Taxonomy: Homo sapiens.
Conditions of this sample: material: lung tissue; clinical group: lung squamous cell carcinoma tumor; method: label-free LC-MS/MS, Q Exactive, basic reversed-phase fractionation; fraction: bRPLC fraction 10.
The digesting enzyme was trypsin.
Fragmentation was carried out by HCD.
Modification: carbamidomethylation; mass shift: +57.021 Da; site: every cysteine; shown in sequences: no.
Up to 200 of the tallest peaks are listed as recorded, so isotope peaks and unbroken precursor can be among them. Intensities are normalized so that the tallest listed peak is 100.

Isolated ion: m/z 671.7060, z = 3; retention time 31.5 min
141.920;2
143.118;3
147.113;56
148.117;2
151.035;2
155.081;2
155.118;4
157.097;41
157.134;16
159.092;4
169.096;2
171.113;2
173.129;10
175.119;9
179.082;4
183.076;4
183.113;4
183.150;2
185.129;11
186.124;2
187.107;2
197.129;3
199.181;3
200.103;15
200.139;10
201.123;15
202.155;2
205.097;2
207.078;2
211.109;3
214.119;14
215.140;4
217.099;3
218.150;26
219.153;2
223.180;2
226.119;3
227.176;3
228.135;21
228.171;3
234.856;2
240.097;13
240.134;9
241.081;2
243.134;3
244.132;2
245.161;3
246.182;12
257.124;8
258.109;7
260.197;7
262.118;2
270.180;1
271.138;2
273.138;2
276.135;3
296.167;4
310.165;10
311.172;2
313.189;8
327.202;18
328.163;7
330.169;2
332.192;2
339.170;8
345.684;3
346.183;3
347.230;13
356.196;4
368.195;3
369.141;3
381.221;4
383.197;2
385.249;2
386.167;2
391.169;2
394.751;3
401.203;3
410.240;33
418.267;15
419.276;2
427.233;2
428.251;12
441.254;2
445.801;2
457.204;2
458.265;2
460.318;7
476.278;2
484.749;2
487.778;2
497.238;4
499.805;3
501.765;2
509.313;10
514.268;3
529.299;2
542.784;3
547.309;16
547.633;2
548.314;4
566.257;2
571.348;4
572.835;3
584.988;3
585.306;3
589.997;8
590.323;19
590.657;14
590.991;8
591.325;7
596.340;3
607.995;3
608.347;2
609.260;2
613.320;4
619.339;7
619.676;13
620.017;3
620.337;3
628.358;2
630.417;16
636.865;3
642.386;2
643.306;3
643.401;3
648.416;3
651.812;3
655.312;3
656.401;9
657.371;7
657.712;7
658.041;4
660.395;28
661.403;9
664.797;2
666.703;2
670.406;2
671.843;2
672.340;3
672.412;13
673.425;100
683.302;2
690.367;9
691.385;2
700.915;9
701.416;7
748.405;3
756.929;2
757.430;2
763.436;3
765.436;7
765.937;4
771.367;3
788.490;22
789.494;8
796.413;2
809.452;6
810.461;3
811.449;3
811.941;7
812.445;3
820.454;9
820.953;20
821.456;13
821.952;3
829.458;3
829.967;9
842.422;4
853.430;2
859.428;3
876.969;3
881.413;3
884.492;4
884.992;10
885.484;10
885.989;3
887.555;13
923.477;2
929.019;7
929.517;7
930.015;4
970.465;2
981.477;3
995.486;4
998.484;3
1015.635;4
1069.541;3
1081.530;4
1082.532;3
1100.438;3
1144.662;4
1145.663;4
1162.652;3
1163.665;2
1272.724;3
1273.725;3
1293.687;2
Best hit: (+43.01)-LAQQEKQEQVKIESLAK (confidence 99%)
Molecular formula: C86H149N25O30; Measured neutral mass: 2012.096 Da
Labelled peaks:
147.113,y1
148.117,y1 13C
157.097,b1
200.139,a2
201.123,y2-NH3
218.150,y2
219.153,y2 13C
228.135,b2
328.163,AQQ internal
330.169,IES internal
339.170,b3-NH3
356.196,b3
386.167,QQE internal
394.751,y7^2
401.203,ESLA internal
418.267,y4
457.204,AQQE internal
458.265,KIES internal
499.805,y9-NH3^2
529.299,y5-H2O
547.309,y5
548.314,y5 13C
572.835,y10^2
613.320,b10^2
619.676,y16^3
628.358,y11-NH3^2
636.865,y11^2
642.386,y6-H2O
660.395,y6
661.403,y6 13C
700.915,y12^2
701.416,y12^2 13C
756.929,y13-NH3^2
757.430,y13-NH3^2 13C
765.436,y13^2
765.937,y13^2 13C
788.490,y7
789.494,y7 13C
820.454,y14-H2O^2
820.953,y14-NH3^2
821.456,y14-NH3^2 13C
821.952,y14-NH3^2 13C2
829.458,y14^2
884.492,y15-H2O^2
884.992,y15-NH3^2
887.555,y8
929.019,y16^2
929.517,y16^2 13C
930.015,y16^2 13C2
981.477,b8-NH3
998.484,b8
1015.635,y9
1144.662,y10
1145.663,y10 13C
1272.724,y11
1273.725,y11 13C